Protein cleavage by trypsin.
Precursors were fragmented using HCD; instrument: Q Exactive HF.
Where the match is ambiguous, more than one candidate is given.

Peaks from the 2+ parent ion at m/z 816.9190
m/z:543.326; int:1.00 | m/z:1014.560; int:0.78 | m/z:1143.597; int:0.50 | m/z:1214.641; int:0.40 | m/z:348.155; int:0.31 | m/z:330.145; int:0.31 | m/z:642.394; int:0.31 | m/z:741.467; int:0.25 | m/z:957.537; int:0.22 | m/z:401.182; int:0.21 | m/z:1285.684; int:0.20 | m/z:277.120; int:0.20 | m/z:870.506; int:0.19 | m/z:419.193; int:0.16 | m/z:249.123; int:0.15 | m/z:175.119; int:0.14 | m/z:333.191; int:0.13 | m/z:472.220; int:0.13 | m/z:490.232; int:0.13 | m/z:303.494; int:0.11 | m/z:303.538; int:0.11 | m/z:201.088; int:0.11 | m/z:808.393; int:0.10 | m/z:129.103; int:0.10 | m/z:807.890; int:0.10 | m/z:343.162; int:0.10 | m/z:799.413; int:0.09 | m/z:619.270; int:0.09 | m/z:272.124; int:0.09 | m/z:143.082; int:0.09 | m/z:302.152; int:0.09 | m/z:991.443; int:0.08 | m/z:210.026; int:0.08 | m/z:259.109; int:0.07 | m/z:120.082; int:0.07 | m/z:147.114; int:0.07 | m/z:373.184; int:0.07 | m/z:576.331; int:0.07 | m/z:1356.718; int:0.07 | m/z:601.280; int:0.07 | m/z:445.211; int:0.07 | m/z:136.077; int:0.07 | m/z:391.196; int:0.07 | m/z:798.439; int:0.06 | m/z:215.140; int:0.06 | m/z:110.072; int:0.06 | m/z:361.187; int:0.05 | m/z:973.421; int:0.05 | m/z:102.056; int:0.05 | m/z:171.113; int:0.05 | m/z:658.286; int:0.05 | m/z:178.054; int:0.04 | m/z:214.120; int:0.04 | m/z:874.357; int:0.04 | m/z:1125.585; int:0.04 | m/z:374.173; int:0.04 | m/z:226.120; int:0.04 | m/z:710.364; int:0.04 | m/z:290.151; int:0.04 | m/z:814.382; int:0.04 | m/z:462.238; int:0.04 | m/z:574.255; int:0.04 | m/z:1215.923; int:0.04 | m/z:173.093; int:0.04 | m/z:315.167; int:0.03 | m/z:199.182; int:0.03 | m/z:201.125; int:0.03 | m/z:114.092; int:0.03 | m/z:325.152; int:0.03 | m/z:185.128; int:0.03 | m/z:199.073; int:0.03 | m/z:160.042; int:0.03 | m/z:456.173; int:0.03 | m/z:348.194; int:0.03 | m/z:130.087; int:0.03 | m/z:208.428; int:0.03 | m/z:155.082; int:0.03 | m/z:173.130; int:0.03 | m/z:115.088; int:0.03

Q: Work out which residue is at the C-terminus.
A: Arginine, R.

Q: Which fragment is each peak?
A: 543.33 -> y5; 1014.56 -> y10; 1143.60 -> y11; 1214.64 -> y12; 348.16 -> b3; 330.15 -> b3-H2O; 642.39 -> y6; 741.47 -> y7; 957.54 -> y9; 401.18 -> b4-H2O; 1285.68 -> y13; 277.12 -> b2; 870.51 -> y8; 419.19 -> b4; 249.12 -> a2; 175.12 -> y1; 333.19 -> y3; 472.22 -> b5-H2O; 490.23 -> b5; 201.09 -> int. AE; 808.39 -> prec-NH3 2+; 343.16 -> int. AAAE; 619.27 -> b6; 272.12 -> int. AAE; 143.08 -> int. AA; 991.44 -> b10; 259.11 -> b2-H2O; 120.08 -> F immonium; 1356.72 -> y14; 391.20 -> a4; 361.19 -> int. FAAA; 973.42 -> b10-H2O; 102.06 -> a1; 658.29 -> b7-H2O; 214.12 -> int. AAA; 874.36 -> b9-H2O; 1125.59 -> y11-H2O; 290.15 -> int. FAA; 462.24 -> a5; 173.09 -> int. AE-CO; 201.13 -> int. IS; 173.13 -> int. IS-CO; 115.09 -> int. AA-CO

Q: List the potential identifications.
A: EFAAAEGSEVVPISAR 99%

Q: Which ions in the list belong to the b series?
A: b2, b3, b4, b5, b6 and b10.

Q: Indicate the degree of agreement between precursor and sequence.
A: That is an error of +4.9 ppm, since the calculated m/z is 816.9150.

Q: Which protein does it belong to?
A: Ribosome-binding ATPase YchF (ychF, A0ABT6TU18, Cohnella hashimotonis), residues 227 to 242.

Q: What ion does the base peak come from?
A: That peak, m/z 543.326, is y5: the last 5 residues (PISAR), charge 1+.